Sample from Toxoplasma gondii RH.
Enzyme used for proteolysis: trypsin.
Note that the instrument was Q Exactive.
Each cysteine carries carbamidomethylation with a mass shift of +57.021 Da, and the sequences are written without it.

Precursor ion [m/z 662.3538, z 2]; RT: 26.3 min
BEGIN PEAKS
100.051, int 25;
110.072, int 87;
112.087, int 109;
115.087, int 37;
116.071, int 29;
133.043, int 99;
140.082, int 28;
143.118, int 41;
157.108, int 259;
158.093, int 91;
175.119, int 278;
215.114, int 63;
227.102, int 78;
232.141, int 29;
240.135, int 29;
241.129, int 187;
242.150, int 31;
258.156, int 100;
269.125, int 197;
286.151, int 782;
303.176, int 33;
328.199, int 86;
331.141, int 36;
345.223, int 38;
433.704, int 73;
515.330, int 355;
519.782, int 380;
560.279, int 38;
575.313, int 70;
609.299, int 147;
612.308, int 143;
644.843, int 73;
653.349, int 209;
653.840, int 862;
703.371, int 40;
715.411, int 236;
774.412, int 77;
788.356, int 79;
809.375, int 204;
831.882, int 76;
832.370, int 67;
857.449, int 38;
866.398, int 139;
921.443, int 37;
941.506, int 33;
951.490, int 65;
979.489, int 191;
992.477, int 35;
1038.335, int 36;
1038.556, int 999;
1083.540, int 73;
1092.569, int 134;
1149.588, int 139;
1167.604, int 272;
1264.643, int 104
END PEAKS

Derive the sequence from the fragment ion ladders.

Precursor: m/z 662.3538; charge: 2+; neutral mass: 1322.693 Da.

y series from the C-terminal end, starting value H2O + H+ (19.018):
y1 175.119: +156.101 = R
y2 232.141: +57.022 = G
y3 345.223: +113.082 = L/I
y5 515.330: +170.107 = perhaps A + V, or G + L/I (order unknown)
y7 715.411: +200.081 = perhaps A + E (order unknown)
y9 941.506: +226.095 = perhaps E + P (order unknown)
y10 1038.556: +97.050 = P
y11 1167.604: +129.048 = E
Last y ion to whole peptide (MH+): 156.10 = R

In the b series, reading runs from the N-terminus and begins at a proton (1.007):
b2 286.151: +285.144 = perhaps E + R, or V + W (order unknown)
b(n) 609.299: +323.148 = perhaps H + W (order unknown)
b(n) 809.375: +200.076 = perhaps A + E (order unknown)
b(n) 866.398: +57.023 = G
b(n) 979.489: +113.091 = L/I
b(n) 1092.569: +113.080 = L/I
b(n) 1149.588: +57.019 = G
(MH+ - H2O) less the final b ion: 156.10 = R

Partial sequence: REP[226.095][200.076]GLLGR. L is written for L/I.

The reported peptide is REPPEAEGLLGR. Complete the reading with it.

226.095 Da is PE, whose residues add up to 226.095.
200.076 Da is AE, whose residues add up to 200.080.
Whole peptide: calculated 1322.694 Da, measured 1322.693.

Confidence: 99%
Annotated peaks:
mz,ion
112.087,imm(R-NH3)
157.108,y1-H2O
158.093,y1-NH3
175.119,y1
215.114,y2-NH3
227.102,int EP
232.141,y2
258.156,a2
269.125,b2-NH3
286.151,b2
328.199,y3-NH3
345.223,y3
433.704,b8^2+
515.330,y5
519.782,y10^2+
609.299,b5
653.349,precursor-H2O^2+
653.840,precursor-NH3^2+
715.411,y7
809.375,b7
866.398,b8
941.506,y9
951.490,a9
979.489,b9
1038.556,y10
1092.569,b10
1149.588,b11
1167.604,y11